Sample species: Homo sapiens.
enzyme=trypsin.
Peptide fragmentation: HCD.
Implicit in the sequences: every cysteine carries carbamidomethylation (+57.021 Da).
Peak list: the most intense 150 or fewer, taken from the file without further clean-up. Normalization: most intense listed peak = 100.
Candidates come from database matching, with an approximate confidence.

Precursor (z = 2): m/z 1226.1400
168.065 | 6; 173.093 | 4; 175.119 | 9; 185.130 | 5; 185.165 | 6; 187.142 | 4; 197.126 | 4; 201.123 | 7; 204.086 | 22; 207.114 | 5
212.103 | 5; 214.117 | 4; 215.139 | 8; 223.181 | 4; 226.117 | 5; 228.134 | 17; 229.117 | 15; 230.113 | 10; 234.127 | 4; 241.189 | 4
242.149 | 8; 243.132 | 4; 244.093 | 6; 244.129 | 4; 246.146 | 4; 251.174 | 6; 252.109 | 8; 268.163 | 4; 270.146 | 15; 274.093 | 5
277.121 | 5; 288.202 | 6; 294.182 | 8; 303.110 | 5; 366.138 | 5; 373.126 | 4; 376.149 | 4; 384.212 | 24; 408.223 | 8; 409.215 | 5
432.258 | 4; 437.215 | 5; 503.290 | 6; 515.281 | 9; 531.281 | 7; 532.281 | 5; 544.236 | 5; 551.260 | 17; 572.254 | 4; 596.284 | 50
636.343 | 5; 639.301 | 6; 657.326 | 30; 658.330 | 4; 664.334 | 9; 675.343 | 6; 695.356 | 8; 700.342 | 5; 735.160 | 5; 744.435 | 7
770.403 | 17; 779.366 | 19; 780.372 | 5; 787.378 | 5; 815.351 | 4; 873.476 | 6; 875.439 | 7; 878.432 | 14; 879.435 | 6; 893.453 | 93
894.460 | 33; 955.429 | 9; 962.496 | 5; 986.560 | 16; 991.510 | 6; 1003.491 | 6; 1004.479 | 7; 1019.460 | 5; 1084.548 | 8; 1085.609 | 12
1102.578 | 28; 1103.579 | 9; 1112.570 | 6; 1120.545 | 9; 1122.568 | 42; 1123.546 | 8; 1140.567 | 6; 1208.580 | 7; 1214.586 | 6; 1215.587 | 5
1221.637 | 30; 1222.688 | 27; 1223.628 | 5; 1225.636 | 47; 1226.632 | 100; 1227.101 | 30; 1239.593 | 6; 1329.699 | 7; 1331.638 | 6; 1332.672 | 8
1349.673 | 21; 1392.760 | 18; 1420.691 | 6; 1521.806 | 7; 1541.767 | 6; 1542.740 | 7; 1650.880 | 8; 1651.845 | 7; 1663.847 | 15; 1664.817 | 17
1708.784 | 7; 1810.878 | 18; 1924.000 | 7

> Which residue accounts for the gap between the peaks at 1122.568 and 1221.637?
The residue mass of valine (V) is 99.068, which matches the gap of 99.069.

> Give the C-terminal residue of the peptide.
Lysine, i.e. K.

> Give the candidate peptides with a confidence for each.
[Acetyl]-LLDFGSLSNLQVTQPTVGMNFK - high, 99%

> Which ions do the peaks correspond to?
  294.18 y2
  408.22 y3
  596.28 y5
  695.36 y6
  893.45 y8
  1122.57 y10
  1221.64 y11
  1349.67 y12
  1663.85 y15
  384.21 b3
  531.28 b4
  675.34 b6
  875.44 b8
  1102.58 b10
  1329.70 b12
  779.37 y7-NH3
  1003.49 y9-H2O
  1004.48 y9-NH3
  1332.67 y12-NH3
  251.17 b2-H2O
  657.33 b6-H2O
  770.40 b7-H2O
  1084.55 b10-H2O
  1541.77 b14-NH3
  241.19 a2
  201.12 internal SL
  212.10 internal TQ-H2O
  226.12 internal QP
  228.13 internal NL
  229.12 internal LD
  230.11 internal TQ
  242.15 internal LQ
  303.11 internal GMN
  658.33 b6-H2O iso1
  780.37 y7-NH3 iso1
  894.46 y8 iso1
  1103.58 b10 iso1

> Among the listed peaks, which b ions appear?
b3, b4, b6, b8, b10 and b12.